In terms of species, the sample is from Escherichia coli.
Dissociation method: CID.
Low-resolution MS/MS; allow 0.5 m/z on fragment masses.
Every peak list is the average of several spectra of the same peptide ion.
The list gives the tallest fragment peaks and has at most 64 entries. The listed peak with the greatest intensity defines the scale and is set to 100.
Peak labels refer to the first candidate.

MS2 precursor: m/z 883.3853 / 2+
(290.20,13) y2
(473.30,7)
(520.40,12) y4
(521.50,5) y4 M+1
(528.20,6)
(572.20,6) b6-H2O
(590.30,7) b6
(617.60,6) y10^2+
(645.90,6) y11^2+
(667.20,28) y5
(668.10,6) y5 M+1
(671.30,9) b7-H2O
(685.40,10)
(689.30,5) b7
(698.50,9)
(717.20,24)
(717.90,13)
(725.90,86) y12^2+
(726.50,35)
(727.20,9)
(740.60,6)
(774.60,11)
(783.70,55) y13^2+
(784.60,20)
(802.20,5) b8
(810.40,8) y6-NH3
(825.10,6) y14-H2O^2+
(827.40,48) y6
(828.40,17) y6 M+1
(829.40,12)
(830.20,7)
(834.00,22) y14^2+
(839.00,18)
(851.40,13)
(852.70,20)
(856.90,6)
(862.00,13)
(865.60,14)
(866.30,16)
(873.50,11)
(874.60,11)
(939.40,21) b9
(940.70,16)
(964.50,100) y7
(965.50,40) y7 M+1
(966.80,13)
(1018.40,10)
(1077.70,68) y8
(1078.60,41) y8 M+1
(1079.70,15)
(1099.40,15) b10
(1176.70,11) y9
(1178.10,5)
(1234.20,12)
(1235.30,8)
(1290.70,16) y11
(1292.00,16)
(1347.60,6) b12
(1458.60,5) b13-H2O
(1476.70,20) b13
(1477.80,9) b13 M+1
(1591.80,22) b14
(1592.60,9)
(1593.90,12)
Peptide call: VTDC[Carbamidomethyl]GGVLHC[Carbamidomethyl]FTEDR - very strong, 99%
Modifications: carbamidomethylation on C4 and carbamidomethylation on C10 | Elemental formula: C72H112N22O26S2 | Calculated mass: 1764.7560 Da | Intensity explained: 64% | Cleavages seen: 14 of 14 | Source protein: Uncharacterized metal-dependent hydrolase YcfH (ycfH, P0AFQ7) | Position in protein: 147-161 | Organism: Escherichia coli | Order not fixed by the main ion series: none